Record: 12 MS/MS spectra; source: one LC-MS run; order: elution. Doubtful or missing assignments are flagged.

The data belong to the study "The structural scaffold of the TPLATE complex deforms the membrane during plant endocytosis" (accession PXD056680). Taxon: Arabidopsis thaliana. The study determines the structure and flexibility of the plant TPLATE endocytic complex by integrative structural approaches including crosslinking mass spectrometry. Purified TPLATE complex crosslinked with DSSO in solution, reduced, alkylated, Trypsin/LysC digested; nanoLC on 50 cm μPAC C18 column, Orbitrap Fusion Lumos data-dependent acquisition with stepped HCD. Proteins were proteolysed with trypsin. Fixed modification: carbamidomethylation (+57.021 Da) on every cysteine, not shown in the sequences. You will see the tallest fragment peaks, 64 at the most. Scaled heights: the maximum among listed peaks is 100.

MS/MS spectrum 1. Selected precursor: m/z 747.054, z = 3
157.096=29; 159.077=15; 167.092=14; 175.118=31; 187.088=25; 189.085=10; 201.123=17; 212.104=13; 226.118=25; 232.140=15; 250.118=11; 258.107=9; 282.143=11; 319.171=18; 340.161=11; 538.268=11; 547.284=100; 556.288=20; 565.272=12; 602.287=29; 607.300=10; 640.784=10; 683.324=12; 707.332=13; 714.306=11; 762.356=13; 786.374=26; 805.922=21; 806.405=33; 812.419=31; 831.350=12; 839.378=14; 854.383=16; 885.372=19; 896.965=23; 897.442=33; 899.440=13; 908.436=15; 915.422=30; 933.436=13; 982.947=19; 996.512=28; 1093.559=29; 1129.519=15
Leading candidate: VGIPNQPQPSQPPSPIPAN[+0.9840]GSR, probability 85%
Modifications: deamidation on N19
Backbone bonds with an ion: 7 of 21
Assignments: [(547.28, "y11²⁺"), (175.12, "y1"), (812.42, "y8"), (1093.56, "y11"), (157.10, "b2"), (602.29, "y6"), (996.51, "y10"), (319.17, "y3"), (565.27, "int(PNQPQ)"), (340.16, "int(PNQ)"), (282.14, "int(PPS)")]

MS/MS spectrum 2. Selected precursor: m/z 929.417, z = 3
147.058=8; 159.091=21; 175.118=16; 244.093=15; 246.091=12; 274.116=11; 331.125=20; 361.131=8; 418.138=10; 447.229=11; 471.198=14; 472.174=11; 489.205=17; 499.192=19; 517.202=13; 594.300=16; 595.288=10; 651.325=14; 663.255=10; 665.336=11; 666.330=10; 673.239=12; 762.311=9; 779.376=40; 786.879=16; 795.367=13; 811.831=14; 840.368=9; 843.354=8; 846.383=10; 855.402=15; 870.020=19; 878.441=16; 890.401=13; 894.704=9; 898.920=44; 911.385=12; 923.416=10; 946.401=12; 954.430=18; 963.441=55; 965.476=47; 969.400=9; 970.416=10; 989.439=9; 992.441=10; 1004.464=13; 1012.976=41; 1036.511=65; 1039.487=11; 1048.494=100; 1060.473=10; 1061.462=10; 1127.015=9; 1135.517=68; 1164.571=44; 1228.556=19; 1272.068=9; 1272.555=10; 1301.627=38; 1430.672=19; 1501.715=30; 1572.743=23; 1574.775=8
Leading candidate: unassigned

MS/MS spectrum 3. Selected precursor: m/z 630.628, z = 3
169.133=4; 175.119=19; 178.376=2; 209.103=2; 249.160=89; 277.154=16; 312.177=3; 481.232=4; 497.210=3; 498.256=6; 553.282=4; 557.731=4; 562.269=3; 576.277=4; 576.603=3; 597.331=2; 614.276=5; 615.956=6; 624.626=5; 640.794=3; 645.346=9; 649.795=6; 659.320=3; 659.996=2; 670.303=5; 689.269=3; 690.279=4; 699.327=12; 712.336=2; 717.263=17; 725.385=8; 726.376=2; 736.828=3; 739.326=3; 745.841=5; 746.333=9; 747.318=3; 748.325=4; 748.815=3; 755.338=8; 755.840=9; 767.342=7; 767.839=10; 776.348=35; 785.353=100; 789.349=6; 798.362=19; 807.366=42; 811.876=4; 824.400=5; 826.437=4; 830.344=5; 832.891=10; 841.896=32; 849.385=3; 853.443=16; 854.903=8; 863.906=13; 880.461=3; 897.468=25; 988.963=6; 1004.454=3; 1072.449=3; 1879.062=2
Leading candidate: YLGDVAIAHATGAVWHR and an iron(III) ion in place of three protons (+52.911 Da), position not fixed by the fragments, probability 90%
Assignments: [(249.16, "a2"), (807.37, "y15²⁺"), (897.47, "y8"), (798.36, "y15-H2O²⁺"), (175.12, "y1"), (277.15, "b2"), (863.91, "y16²⁺"), (645.35, "y12²⁺"), (854.90, "y16-H2O²⁺"), (725.39, "y6"), (498.26, "y3"), (624.63, "parent-H2O³⁺"), (826.44, "y7"), (553.28, "y10²⁺"), (481.23, "y3-NH3"), (849.39, "b16-H2O²⁺"), (312.18, "y2"), (497.21, "b9²⁺"), (597.33, "y4"), (209.10, "int(AH)")]

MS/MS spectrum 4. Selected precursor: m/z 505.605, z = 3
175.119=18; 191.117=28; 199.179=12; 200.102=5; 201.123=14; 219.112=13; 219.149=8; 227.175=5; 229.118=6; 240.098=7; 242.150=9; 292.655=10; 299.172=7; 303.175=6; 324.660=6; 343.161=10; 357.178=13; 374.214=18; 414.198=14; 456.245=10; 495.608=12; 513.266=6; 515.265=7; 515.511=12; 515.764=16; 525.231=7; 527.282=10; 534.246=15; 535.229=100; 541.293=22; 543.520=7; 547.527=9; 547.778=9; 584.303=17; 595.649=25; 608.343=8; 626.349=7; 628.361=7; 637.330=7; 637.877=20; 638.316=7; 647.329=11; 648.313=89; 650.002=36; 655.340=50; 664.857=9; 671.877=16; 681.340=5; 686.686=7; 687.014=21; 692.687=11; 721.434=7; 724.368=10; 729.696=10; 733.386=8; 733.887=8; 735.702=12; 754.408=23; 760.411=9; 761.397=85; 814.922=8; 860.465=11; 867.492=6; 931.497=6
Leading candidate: LQDVQAVLLCAQ[+0.9840]R, probability 65%
Assignments: [(535.23, "y4"), (648.31, "y5"), (761.40, "y6"), (655.34, "b6"), (754.41, "b7"), (175.12, "y1"), (584.30, "b5"), (414.20, "int(DVQA)"), (357.18, "b3"), (199.18, "int(LL-CO)"), (860.47, "y7"), (343.16, "int(QDV)"), (456.25, "b4"), (242.15, "b2"), (638.32, "b6-NH3"), (637.33, "y11²⁺"), (299.17, "int(VQA)"), (931.50, "y8"), (867.49, "b8"), (324.66, "y5²⁺"), (227.18, "int(LL)"), (200.10, "int(QA)")]

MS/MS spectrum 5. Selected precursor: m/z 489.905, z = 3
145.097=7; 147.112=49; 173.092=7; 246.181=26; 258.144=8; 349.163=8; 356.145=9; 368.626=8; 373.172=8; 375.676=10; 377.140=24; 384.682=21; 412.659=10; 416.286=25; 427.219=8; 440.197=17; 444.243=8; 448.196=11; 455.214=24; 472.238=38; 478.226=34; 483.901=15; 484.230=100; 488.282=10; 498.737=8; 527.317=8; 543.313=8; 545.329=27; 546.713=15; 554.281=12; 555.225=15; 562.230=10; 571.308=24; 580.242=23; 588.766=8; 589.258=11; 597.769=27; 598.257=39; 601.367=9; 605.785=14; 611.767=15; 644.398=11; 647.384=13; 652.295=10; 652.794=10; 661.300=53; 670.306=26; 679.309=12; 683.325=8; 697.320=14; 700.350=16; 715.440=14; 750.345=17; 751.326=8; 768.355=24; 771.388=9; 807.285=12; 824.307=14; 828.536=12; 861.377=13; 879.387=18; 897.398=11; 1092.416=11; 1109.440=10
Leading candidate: KEDVVEAVEGIVK with an iron(III) ion in place of three protons (+52.911 Da); the site is not settled, probability 90%
Assignments: [(484.23, "parent-NH3³⁺"), (661.30, "b12²⁺"), (147.11, "y1"), (472.24, "b4"), (545.33, "y5"), (246.18, "y2"), (670.31, "y12²⁺"), (416.29, "y4"), (571.31, "b5"), (455.21, "b4-NH3"), (377.14, "b6²⁺"), (879.39, "y8-H2O"), (440.20, "y8-H2O²⁺"), (611.77, "b11²⁺"), (555.23, "b10²⁺"), (483.90, "parent-H2O³⁺"), (546.71, "b10-NH3²⁺"), (715.44, "y7"), (824.31, "b7"), (605.79, "y11²⁺"), (554.28, "b5-NH3"), (807.29, "b7-NH3"), (897.40, "y8"), (1092.42, "b10-NH3"), (644.40, "y6"), (412.66, "b7²⁺"), (1109.44, "b10"), (652.79, "b12-NH3²⁺"), (652.30, "b12-H2O²⁺"), (356.15, "b3-NH3"), (373.17, "b3"), (498.74, "y9²⁺"), (368.63, "b6-NH3²⁺"), (527.32, "y5-H2O"), (258.14, "b2")]

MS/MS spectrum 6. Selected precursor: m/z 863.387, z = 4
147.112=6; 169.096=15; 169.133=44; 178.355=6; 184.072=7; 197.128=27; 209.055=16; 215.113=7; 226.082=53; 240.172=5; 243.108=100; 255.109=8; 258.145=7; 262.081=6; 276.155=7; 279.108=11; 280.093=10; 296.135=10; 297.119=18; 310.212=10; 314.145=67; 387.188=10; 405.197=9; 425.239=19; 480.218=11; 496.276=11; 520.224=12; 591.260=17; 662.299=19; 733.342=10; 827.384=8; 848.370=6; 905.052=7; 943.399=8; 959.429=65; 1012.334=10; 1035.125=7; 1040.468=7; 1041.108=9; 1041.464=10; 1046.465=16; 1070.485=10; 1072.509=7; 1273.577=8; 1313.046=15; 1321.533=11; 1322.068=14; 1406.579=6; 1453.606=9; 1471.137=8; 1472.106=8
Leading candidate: unidentified

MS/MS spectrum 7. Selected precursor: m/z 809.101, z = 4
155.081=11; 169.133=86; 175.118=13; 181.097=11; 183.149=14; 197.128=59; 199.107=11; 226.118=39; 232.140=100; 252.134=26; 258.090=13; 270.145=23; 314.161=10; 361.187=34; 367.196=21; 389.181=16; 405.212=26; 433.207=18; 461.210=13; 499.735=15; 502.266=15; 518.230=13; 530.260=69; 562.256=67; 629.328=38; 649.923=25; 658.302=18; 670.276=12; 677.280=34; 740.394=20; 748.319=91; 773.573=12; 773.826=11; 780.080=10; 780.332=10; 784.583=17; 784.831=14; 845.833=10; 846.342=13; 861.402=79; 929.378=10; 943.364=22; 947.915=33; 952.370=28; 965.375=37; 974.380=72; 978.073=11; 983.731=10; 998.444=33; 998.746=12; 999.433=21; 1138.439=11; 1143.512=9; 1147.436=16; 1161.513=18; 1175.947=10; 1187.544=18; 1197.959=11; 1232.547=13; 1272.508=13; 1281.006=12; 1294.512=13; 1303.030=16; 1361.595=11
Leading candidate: not identified

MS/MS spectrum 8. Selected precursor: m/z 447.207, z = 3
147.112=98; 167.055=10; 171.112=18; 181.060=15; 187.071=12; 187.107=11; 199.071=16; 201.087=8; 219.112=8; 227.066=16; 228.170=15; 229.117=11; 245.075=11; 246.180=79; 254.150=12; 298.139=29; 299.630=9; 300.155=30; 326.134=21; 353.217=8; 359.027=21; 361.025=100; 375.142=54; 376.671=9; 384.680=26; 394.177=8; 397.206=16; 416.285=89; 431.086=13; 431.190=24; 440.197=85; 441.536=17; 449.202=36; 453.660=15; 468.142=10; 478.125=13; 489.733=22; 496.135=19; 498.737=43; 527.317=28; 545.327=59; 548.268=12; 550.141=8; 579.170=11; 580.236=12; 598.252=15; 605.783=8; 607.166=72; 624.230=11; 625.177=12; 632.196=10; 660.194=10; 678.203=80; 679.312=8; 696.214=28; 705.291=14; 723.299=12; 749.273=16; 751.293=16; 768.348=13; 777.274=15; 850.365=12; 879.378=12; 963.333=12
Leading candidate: EDVVEAVEGIVK with an iron(III) ion in place of three protons (+52.911 Da) (unlocalised), probability 90%
Assignments: [(147.11, "y1"), (416.29, "y4"), (440.20, "y8-H2O²⁺"), (678.20, "b6-H2O"), (246.18, "y2"), (607.17, "b5-H2O"), (545.33, "y5"), (498.74, "y9²⁺"), (449.20, "y8²⁺"), (300.16, "int(AVE)"), (527.32, "y5-H2O"), (696.21, "b6"), (489.73, "y9-H2O²⁺"), (326.13, "b3-H2O"), (171.11, "int(AV)"), (441.54, "parent-NH3³⁺"), (227.07, "b2-H2O"), (228.17, "y2-H2O"), (777.27, "b7-H2O"), (963.33, "b9-H2O"), (625.18, "b5"), (187.07, "int(EG)"), (548.27, "y10²⁺"), (879.38, "y8-H2O"), (229.12, "int(VE)"), (245.08, "b2"), (605.78, "y11²⁺")]

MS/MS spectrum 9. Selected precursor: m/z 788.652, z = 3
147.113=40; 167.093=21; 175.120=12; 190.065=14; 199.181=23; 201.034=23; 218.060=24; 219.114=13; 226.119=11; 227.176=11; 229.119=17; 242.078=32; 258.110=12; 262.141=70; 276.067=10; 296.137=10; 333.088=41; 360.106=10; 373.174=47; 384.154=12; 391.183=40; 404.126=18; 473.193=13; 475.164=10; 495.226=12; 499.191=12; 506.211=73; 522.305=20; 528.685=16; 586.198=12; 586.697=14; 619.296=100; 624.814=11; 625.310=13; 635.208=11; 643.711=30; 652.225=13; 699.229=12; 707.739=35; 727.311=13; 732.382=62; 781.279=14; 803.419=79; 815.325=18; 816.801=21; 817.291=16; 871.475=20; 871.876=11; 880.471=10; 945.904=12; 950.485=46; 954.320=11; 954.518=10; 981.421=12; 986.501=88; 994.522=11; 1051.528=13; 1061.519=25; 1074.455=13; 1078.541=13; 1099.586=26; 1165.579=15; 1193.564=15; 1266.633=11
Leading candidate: GCDAAFIGPNDDQFAILDEDK and an iron(III) ion in place of three protons (+52.911 Da), position not fixed by the fragments, probability 90%
Assignments: [(619.30, "y5"), (803.42, "y7"), (506.21, "y4"), (262.14, "y2"), (732.38, "y6"), (373.17, "y3-H2O"), (950.49, "y8"), (333.09, "b3"), (391.18, "y3"), (147.11, "y1"), (1061.52, "y9-NH3"), (218.06, "b2"), (199.18, "int(IL-CO)"), (404.13, "b4"), (815.33, "y14²⁺"), (229.12, "int(LD)"), (1193.56, "y10"), (190.07, "a2"), (473.19, "int(LDED)"), (219.11, "int(AF)"), (1078.54, "y9"), (258.11, "int(DAA)"), (227.18, "int(IL)"), (276.07, "int(CD)"), (360.11, "int(DED)"), (475.16, "b5")]

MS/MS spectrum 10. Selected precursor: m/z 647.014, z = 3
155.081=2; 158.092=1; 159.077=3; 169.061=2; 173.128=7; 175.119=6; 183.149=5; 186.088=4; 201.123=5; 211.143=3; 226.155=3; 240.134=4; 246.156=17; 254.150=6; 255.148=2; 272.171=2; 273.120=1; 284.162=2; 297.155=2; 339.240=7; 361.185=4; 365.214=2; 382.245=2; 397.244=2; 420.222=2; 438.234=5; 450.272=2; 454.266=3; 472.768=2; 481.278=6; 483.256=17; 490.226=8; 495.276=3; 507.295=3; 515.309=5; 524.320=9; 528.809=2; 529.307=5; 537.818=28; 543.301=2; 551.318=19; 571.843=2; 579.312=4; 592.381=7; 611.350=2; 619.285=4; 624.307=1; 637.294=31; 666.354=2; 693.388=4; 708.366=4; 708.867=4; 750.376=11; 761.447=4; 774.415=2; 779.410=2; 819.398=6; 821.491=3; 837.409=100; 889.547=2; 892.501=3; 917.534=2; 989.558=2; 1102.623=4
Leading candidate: GQKPLPGTD[-18.0106]IISLFEDAR, probability 60%; GQKPLPGT[-18.0106]DIISLFEDAR, probability 25%
Assignments, assuming the first: [(837.41, "y7"), (637.29, "y5"), (246.16, "y2"), (750.38, "y6"), (524.32, "b5"), (490.23, "y4"), (339.24, "int(KPL)"), (173.13, "int(IS-CO)"), (254.15, "b5-NH3²⁺"), (175.12, "y1"), (819.40, "y7-H2O"), (201.12, "int(IS)"), (183.15, "int(PL-CO)"), (361.19, "y3"), (1102.62, "b11"), (708.87, "y13²⁺ 13C"), (579.31, "int(PGTD[-18.0106]II)"), (186.09, "b2"), (708.37, "y13²⁺"), (619.29, "y5-H2O"), (495.28, "b10²⁺"), (226.16, "int(KP)"), (507.30, "b5-NH3"), (211.14, "int(PL)"), (159.08, "int(GT)"), (155.08, "int(PG)"), (297.16, "b3-NH3"), (169.06, "b2-NH3"), (543.30, "b11-NH3²⁺"), (158.09, "a2")]

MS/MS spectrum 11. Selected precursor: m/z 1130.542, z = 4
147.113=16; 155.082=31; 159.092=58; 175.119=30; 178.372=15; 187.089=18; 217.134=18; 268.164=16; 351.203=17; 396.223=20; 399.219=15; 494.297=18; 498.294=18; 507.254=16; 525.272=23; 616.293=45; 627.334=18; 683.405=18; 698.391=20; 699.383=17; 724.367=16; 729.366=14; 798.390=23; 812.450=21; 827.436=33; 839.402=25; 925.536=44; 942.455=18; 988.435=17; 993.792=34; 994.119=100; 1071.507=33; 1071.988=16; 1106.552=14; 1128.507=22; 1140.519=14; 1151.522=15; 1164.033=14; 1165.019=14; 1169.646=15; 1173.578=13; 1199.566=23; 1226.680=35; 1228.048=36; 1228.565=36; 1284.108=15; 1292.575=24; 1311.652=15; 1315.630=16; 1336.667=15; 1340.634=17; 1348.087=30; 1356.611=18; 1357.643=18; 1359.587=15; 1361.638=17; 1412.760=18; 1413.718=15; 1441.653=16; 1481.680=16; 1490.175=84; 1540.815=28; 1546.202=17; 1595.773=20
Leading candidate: GKPTSLVELPFGWQPGIQEGAADWDEDWD[-18.0106]KLEDEGFTFVK, probability 75%
Assignments: [(994.12, "y26³⁺ 13C"), (1490.18, "y26²⁺"), (159.09, "immonium W"), (616.29, "int(PFGWQ)"), (925.54, "b9"), (1228.05, "y21²⁺"), (1226.68, "b12"), (993.79, "y26³⁺"), (1071.51, "y9"), (827.44, "y7"), (155.08, "int(PG)"), (1348.09, "y23-NH3²⁺"), (1540.82, "b14"), (1292.58, "y22²⁺"), (798.39, "y13²⁺"), (1128.51, "y18²⁺"), (812.45, "b8"), (698.39, "y6"), (1595.77, "y13"), (396.22, "int(QPGI)"), (627.33, "int(PTSLVE)"), (1412.76, "b13"), (494.30, "y4"), (942.46, "y8"), (683.41, "b7"), (498.29, "int(PTSLV)"), (1356.61, "y23²⁺"), (1340.63, "b25²⁺"), (268.16, "int(PGI)"), (1441.65, "y25²⁺"), (147.11, "y1"), (1481.68, "y26-NH3²⁺"), (1169.65, "b11"), (1164.03, "y19²⁺")]

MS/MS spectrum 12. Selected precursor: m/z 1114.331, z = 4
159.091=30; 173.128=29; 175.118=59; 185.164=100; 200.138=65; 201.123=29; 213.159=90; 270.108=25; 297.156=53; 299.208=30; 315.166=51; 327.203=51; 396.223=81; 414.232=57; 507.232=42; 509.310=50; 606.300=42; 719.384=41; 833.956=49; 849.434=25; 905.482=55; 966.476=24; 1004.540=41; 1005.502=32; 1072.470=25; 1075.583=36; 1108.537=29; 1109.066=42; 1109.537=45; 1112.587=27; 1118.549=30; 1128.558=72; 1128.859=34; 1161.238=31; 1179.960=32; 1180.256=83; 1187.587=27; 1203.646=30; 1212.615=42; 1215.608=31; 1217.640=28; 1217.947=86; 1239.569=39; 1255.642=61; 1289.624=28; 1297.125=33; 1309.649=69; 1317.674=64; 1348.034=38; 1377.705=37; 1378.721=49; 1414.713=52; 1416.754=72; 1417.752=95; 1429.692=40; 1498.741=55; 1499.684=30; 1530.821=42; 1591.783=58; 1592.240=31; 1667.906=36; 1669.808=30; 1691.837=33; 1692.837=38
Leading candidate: LVNSIYILGVTVADHDNSIN[+0.9840]VFECIHIVNQAVSVIVTACR, probability 45%; LVNSIYILGVTVADHDNSINVFECIHIVN[+0.9840]QAVSVIVTACR, probability 15%; LVNSIYILGVTVADHDNSINVFECIHIVNQAVSVIVTACR isolated at M+1, probability 5%; LVNSIYILGVTVADHDN[+0.9840]SINVFECIHIVNQAVSVIVTACR, probability 5%
Assignments, assuming the first: [(185.16, "a2"), (1417.75, "y13 13C"), (213.16, "b2"), (1217.95, "y33³⁺"), (1180.26, "y32³⁺"), (396.22, "b4-H2O"), (1416.75, "y13"), (1317.67, "y12"), (1255.64, "y34³⁺"), (175.12, "y1"), (1591.78, "y28²⁺"), (414.23, "b4"), (905.48, "y8"), (1498.74, "y26²⁺"), (297.16, "int(NSI-H2O)"), (1414.71, "y38³⁺"), (327.20, "b3"), (315.17, "int(NSI)"), (509.31, "b5-H2O"), (833.96, "y15²⁺"), (606.30, "y5"), (507.23, "y4"), (719.38, "y6"), (1004.54, "y9"), (1075.58, "y10"), (1691.84, "y30²⁺"), (1215.61, "y21²⁺"), (1161.24, "y31³⁺"), (299.21, "a3"), (1203.65, "y11"), (173.13, "int(SI-CO)"), (201.12, "int(SI)")]